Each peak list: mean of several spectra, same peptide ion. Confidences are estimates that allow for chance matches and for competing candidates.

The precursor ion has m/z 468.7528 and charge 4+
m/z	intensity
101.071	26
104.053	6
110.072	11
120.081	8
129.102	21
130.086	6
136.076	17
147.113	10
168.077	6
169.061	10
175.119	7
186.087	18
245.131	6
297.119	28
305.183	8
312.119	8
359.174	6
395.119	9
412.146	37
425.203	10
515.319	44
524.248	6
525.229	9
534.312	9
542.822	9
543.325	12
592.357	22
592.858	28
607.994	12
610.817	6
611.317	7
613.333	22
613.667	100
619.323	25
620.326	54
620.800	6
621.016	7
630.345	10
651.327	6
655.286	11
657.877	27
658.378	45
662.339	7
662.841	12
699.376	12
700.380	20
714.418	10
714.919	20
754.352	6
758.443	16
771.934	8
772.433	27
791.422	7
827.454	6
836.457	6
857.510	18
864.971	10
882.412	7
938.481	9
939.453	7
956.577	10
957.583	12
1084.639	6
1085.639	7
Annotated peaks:
- 515.32: y5+
- 412.15: b4-NH3+
- 297.12: b3-NH3+
- 592.86: y11++ iso1
- 101.07: a1+
- 592.36: y11++
- 129.10: y1-H2O+
- 857.51: y8+
- 186.09: b2+
- 758.44: y7+
- 543.33: y10++ iso1
- 957.58: y9+ iso1
- 147.11: y1+
- 630.35: y6+
- 956.58: y9+
- 169.06: b2-NH3+
- 525.23: b5-NH3+
- 534.31: y10-NH3++
- 542.82: y10++
- 305.18: y3+
- 1085.64: y10+ iso1
- 104.05: Imm-M
- 524.25: b5-H2O+
- 168.08: b2-H2O+
- 130.09: y1-NH3+
- 1084.64: y10+
Peptide call: QGQDLM(+15.99)VQVVKDPLGTK, 99%
PTMs: oxidation on M6
Chemical formula: C80H138N22O27S
Share of listed intensity explained: 41%
Bonds covered: 10 of 16
Protein: Ribonuclease G (rng, P0A9J0)
Location: 99-115
Species: Escherichia coli

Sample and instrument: The sample was prepared from Escherichia coli. For these spectra the fragmentation method was HCD.